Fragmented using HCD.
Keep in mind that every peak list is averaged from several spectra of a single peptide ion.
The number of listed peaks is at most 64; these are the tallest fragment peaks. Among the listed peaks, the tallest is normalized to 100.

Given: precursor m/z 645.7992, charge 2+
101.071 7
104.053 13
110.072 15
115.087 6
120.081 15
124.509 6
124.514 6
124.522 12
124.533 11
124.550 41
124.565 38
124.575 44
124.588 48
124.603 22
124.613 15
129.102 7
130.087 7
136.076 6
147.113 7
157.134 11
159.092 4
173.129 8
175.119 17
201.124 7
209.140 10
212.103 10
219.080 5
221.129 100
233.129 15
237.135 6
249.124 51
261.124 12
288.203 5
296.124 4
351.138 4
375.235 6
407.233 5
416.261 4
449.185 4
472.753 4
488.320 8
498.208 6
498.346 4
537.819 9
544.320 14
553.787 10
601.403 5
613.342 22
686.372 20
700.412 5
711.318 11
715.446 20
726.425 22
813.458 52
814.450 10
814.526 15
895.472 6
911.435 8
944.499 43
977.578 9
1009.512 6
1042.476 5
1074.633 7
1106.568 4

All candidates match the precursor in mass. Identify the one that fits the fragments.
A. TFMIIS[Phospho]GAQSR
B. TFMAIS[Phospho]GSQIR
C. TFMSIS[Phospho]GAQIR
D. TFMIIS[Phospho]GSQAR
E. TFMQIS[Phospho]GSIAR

It is C, TFMSIS[Phospho]GAQIR.

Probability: 0.99
Interpreted peaks:
  221.129 a2+
  813.458 y8-H3PO4+
  249.124 b2+
  944.499 y9-H3PO4+
  613.342 y6-H3PO4+
  726.425 y7-H3PO4+
  175.119 y1+
  120.081 Imm-F
  544.320 y5+
  104.053 Imm-M
  711.318 y6+
  814.450 y8-H3PO4+ iso1
  173.129 internal SI-CO
  911.435 y8+
  101.071 Imm-Q
  201.124 internal SI
  1042.476 y9+
  219.080 internal MS
  407.233 y8-H3PO4++
  288.203 y2+
  416.261 y3+
  449.185 b4-H2O+
  472.753 y9-H3PO4++